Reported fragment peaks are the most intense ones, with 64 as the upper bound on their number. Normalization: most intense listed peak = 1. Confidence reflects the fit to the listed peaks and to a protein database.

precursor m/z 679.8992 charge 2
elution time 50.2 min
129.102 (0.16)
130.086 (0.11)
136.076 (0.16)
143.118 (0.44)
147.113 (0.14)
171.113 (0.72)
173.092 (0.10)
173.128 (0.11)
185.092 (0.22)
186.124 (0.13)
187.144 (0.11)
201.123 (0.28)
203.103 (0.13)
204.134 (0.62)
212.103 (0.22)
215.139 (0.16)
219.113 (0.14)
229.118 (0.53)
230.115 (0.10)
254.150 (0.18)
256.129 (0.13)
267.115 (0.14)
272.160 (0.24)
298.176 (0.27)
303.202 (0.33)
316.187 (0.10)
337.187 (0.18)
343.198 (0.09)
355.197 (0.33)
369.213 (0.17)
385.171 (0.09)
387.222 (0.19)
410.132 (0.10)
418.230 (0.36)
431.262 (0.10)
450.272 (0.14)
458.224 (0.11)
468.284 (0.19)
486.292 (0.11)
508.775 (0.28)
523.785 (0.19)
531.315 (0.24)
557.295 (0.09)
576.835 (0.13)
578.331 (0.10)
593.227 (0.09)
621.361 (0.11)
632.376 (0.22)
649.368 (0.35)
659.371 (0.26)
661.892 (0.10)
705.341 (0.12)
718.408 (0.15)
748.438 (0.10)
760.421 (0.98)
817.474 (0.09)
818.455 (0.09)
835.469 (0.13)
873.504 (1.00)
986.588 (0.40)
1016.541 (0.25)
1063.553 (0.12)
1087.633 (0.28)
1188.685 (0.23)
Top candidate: VATTLLTQIDVGK
Confidence: high, 99%
Chemical formula: C60H107N15O20
Theoretical neutral mass: 1357.7817 Da
Precursor mass error: +1.6 ppm
Share of listed intensity explained: 72%
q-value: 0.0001
Measured neutral mass: 1357.784 Da
Peak annotations: 873.504 (y8), 760.421 (y7), 171.113 (b2), 204.134 (y2), 229.118 (int ID), 143.118 (a2), 986.588 (y9), 418.230 (y4), 303.202 (y3), 355.197 (b4-18), 201.123 (int ID-28), 1087.633 (y10), 298.176 (int TTL-18), 659.371 (y6), 272.160 (b3), 531.315 (y5), 1188.685 (y11), 185.092 (int TT-18), 212.103 (int TQ-18), 387.222 (int ATTL), 468.284 (b5-18), 254.150 (b3-18), 129.102 (y1-18), 215.139 (int TL), 147.113 (y1), 203.103 (int TT), 186.124 (y2-18), 458.224 (int TQID), 187.144 (int TL-28), 486.292 (b5), 621.361 (y12-18^2), 130.086 (y1-17), 316.187 (int TTL), 173.092 (int AT), 230.115 (int TQ), 343.198 (int LTQ)

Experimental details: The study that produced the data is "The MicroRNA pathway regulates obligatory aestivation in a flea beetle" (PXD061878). Sampled organism(s): Psylliodes chrysocephalus. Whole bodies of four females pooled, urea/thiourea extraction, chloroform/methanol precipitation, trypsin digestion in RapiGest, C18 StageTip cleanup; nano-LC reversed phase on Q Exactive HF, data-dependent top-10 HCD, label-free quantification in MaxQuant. Recorded for this sample: material: whole body, adult females (pool of 4). The proteins underwent trypsin digestion. Fragment ions were generated by HCD.